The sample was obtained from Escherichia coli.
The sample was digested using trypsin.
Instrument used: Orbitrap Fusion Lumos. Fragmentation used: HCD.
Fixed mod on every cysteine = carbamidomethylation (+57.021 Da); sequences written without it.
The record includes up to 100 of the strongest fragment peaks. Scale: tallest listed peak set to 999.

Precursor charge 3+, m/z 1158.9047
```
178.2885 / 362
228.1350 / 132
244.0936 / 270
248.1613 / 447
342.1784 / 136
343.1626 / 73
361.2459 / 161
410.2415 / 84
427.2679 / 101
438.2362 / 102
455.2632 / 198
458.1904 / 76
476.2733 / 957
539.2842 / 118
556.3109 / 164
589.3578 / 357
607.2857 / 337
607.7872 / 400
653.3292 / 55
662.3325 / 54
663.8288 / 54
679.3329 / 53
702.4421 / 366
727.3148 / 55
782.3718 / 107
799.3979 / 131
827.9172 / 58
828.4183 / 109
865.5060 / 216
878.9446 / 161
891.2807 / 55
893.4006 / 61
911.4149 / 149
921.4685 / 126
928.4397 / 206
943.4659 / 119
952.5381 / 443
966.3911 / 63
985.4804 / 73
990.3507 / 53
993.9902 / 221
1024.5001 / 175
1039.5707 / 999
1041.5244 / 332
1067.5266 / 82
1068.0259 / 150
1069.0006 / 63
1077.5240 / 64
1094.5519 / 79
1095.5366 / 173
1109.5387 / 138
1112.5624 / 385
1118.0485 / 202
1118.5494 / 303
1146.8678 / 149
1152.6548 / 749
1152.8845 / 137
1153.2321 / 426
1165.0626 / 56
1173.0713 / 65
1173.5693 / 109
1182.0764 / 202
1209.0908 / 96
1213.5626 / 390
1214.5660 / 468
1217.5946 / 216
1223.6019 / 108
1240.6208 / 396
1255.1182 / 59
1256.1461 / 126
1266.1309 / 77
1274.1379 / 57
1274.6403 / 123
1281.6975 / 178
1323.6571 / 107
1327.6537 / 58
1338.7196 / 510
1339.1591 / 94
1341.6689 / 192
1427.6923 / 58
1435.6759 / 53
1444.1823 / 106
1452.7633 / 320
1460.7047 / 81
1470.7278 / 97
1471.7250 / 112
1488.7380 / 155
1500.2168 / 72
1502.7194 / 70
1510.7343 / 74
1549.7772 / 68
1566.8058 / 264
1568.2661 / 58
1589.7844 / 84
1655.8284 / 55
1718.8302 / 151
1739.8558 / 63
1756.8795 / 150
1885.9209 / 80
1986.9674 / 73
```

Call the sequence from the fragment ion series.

Since the precursor at m/z 1158.9047 has charge 3+, its neutral mass is 3473.692 Da.

y series from the C-terminal end, starting value H2O + H+ (19.018):
y2 248.1613: +229.1435 = a mass that would fit K + T
y3 361.2459: +113.0846 = L/I
y4 476.2733: +115.0274 = D
y5 589.3578: +113.0845 = L/I
y6 702.4421: +113.0843 = L/I
y7 865.5060: +163.0639 = Y
y8 952.5381: +87.0321 = S
y9 1039.5707: +87.0326 = S
y10 1152.6548: +113.0841 = L/I
y11 1281.6975: +129.0427 = E
y12 1338.7196: +57.0221 = G
y13 1452.7633: +114.0437 = N
y14 1566.8058: +114.0425 = N
y15 1756.8795: +190.0737 = W(+3.99)
y16 1885.9209: +129.0414 = E
y17 1986.9674: +101.0465 = T
How far from the last y ion to MH+? 1487.73 = an unresolved gap

b-ion series, N-terminus onward, starting at 1.007 (a proton):
b 228.1350: +227.1277 = a mass that would fit A + R, or L/I + N, or Q + V
b 342.1784: +114.0434 = N
b 455.2632: +113.0848 = L/I
b 556.3109: +101.0477 = T
b 799.3979: +243.0870 = a mass that would fit D + Q, or E + N, or G + W
b 928.4397: +129.0418 = E
b 1041.5244: +113.0847 = L/I
b 1112.5624: +71.0380 = A
b 1240.6208: +128.0584 = Q
b 1341.6689: +101.0481 = T
b 1488.7380: +147.0691 = F
b 1589.7844: +101.0464 = T
b 1718.8302: +129.0458 = E

Sequence with mass gaps: [gap 227.1277]NLT[gap 243.0870]ELAQTFTEW[Trp->Kynurenin]NNGELSSYLLDL[gap 229.1435]. L stands for leucine or isoleucine, which have the same mass.

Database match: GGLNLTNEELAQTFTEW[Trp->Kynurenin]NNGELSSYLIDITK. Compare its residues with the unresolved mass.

GGL weighs 227.127, for the gap of 227.1277.
NE weighs 243.086, for the gap of 243.0870.
TK weighs 229.143, for the gap of 229.1435.
Calculated mass 3473.684 Da; observed 3473.692 Da.

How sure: 0.90
Fragment annotation: 248.1613 y2+; 361.2459 y3+; 476.2733 y4+; 589.3578 y5+; 702.4421 y6+; 865.5060 y7+; 952.5381 y8+; 1039.5707 y9+; 1152.6548 y10+; 1281.6975 y11+; 1338.7196 y12+; 1452.7633 y13+; 1566.8058 y14+; 1756.8795 y15+; 878.9446 y15++; 1885.9209 y16+; 943.4659 y16++; 1986.9674 y17+; 993.9902 y17++; 1067.5266 y18++; 1118.0485 y19++; 1182.0764 y20++; 1217.5946 y21++; 1274.1379 y22++; 1510.7343 y26++; 228.1350 b3+; 342.1784 b4+; 455.2632 b5+; 556.3109 b6+; 799.3979 b8+; 928.4397 b9+; 1041.5244 b10+; 1112.5624 b11+; 1240.6208 b12+; 1341.6689 b13+; 1488.7380 b14+; 1589.7844 b15+; 1718.8302 b16+; 1549.7772 y14-NH3+; 1739.8558 y15-NH3+; 985.4804 y17-NH3++; 1109.5387 y19-NH3++; 1173.0713 y20-H2O++; 1173.5693 y20-NH3++; 1209.0908 y21-NH3++; 438.2362 b5-NH3+; 539.2842 b6-NH3+; 653.3292 b7-NH3+; 782.3718 b8-NH3+; 911.4149 b9-NH3+; 1024.5001 b10-NH3+; 1094.5519 b11-H2O+; 1095.5366 b11-NH3+; 1223.6019 b12-NH3+; 1323.6571 b13-H2O+; 1470.7278 b14-H2O+; 427.2679 a5+; 1153.2321 p-NH3+++; 244.0936 NE internal; 1068.0259 y18++ isotope; 1118.5494 y19++ isotope; 1274.6403 y22++ isotope; 1471.7250 b14-H2O+ isotope